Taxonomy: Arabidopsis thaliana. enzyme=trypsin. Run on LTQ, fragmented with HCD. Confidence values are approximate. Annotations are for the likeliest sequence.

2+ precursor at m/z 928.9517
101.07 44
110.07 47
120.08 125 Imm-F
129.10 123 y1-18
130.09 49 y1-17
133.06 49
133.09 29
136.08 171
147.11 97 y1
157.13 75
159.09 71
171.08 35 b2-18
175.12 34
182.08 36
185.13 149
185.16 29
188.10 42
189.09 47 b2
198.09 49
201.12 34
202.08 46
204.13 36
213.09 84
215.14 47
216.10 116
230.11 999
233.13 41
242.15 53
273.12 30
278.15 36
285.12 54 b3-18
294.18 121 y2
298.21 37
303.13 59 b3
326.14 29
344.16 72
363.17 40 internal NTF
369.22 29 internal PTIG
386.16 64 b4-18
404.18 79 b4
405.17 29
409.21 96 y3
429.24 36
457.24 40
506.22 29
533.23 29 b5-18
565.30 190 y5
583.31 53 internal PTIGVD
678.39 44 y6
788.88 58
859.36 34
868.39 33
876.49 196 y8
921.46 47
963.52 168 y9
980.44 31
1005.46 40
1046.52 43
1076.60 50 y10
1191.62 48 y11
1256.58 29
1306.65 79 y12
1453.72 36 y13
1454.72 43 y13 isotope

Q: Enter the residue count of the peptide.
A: Residue count: 17.

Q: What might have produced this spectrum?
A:
#1 TSNTFDDLSPTIGVDFK: 99%

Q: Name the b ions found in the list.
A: b2, b3 and b4.

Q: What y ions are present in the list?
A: y1, y2, y3, y5, y6, y8, y9, y10, y11, y12 and y13.